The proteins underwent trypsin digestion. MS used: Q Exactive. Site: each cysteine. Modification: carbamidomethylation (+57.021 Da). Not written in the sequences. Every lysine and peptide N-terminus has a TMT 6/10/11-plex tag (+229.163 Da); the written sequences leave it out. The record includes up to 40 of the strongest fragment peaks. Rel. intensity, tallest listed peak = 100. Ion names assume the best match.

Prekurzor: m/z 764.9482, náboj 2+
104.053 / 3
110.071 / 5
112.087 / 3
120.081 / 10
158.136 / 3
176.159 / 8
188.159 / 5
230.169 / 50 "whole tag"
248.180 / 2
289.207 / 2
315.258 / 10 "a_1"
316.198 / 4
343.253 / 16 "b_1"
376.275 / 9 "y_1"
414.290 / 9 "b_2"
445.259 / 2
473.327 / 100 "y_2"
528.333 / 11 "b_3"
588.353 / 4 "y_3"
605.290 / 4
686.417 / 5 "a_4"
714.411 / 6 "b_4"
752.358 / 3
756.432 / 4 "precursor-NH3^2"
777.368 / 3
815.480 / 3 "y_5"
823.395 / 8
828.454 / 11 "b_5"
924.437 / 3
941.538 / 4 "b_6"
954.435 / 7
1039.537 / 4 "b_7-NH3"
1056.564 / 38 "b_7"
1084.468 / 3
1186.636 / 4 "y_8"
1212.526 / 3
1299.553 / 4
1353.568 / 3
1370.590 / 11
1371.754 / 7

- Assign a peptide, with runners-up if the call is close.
    IANWNIDPK (confident, 99%)

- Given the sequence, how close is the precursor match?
  m/z (calc) = 764.9480; error = +0.2 ppm.

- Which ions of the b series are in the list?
  b1, b2, b3, b4, b5, b6 and b7.

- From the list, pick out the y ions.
  y1, y2, y3, y5 and y8.

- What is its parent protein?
  Equilibrative nucleoside transporter 1 (NEMVEDRAFT_v1g233134, A7SFF0), residues 260 to 268.